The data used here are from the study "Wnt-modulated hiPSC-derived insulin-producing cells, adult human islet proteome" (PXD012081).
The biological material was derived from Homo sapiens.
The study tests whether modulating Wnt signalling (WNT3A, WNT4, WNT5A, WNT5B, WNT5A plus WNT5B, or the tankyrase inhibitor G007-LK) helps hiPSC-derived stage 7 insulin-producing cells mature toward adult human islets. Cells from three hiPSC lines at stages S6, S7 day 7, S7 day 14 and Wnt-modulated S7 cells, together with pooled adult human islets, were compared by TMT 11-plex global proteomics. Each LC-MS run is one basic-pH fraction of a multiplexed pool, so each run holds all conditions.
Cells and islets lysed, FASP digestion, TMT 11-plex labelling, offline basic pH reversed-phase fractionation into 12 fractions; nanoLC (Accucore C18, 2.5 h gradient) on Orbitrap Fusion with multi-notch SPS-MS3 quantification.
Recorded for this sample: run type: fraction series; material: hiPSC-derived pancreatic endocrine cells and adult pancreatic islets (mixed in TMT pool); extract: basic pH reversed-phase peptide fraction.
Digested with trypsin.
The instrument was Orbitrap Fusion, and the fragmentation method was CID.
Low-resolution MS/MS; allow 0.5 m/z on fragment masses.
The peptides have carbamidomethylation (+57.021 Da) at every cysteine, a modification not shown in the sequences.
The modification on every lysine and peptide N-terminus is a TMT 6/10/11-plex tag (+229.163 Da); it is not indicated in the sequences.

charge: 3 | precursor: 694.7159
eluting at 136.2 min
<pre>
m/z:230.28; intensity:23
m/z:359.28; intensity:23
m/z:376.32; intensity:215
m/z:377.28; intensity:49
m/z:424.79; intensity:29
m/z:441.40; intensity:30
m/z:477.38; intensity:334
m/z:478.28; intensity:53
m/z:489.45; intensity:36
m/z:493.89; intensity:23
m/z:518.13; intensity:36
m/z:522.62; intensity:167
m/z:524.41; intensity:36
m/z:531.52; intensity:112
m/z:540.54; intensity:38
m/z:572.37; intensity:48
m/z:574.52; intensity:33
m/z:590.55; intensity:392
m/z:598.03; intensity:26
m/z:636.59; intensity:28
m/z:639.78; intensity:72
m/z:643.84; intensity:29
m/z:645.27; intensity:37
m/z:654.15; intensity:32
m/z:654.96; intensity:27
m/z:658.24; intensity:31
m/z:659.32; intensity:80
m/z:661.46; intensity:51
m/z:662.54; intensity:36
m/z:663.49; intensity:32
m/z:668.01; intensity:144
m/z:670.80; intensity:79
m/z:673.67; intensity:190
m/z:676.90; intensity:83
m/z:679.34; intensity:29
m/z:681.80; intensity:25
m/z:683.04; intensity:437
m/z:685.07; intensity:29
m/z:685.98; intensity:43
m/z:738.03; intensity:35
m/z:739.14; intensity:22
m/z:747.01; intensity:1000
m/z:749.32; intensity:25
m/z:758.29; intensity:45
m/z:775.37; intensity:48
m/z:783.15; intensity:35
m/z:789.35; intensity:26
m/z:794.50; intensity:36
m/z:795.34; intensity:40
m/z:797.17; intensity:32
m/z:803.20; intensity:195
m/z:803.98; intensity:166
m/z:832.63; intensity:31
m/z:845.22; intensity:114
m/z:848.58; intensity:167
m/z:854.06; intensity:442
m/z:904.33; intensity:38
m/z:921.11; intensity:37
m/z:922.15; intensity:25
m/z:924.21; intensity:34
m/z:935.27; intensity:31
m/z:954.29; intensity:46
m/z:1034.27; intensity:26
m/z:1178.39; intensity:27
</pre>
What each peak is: 359.28: y(1)-NH3 | 376.32: y(1) | 477.38: y(2) | 478.28: y(2)+i | 522.62: y(8)-NH3(2+) | 574.52: y(9)(2+) | 590.55: y(3) | 661.46: y(4) | 747.01: b(12)(2+) | 794.50: b(13)-H2O(2+) | 803.20: b(13)(2+) | 845.22: b(14)-H2O(2+) or y(14)-NH3(2+) | 848.58: b(5)
Best match: M[Oxidation]MQLVSSGVENALTK 80% or MM[Oxidation]QLVSSGVENALTK 15%
Observed mass: 2081.126 Da